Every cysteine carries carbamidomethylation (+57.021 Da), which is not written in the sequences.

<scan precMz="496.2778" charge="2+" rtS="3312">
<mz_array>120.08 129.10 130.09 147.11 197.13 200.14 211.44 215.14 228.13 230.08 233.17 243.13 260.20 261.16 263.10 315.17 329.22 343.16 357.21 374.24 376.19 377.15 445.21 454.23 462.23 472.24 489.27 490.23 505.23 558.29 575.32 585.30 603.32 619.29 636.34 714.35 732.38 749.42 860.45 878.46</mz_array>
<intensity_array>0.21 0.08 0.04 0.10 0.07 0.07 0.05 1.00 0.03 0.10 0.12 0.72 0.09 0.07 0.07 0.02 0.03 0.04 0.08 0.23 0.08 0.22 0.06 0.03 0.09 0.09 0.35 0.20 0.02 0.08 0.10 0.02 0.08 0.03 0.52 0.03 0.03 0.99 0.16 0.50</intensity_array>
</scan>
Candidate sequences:
1. IELFDNLK: 99%
Modified residues: none; Formula: C46H74N10O14; Theoretical neutral mass: 990.5386 Da; Precursor mass error: +2.5 ppm; Cleavages seen: 7 of 7; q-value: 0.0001; Precursor neutral mass: 990.541 Da
Identified fragments: 215.14 a2+ | 749.42 y6+ | 243.13 b2+ | 636.34 y5+ | 878.46 y7+ | 489.27 y4+ | 374.24 y3+ | 377.15 internal FDN | 120.08 Imm-F | 490.23 internal LFDN | 860.45 y7-H2O+ | 233.17 internal LF-CO | 147.11 y1+ | 230.08 internal DN | 472.24 y4-NH3+ | 260.20 y2+ | 376.19 internal LFD | 357.21 y3-NH3+ | 129.10 y1-H2O+ | 200.14 internal NL-CO | 263.10 internal FD | 261.16 internal LF | 130.09 y1-NH3+ | 343.16 internal DNL | 228.13 internal NL | 505.23 internal ELFD

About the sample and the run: Material from Brucella abortus was analysed. Cells were washed, sonicated in lysis buffer, then proteins were reduced, alkylated and trypsin-digested in solution. Nano-LC C18, 195 min gradient, Q Exactive HF, data-dependent top-15 HCD, label-free quantification with Proteome Discoverer/SEQUEST. The sample: strain: 104-M; material: cells. Protein digestion was performed with trypsin.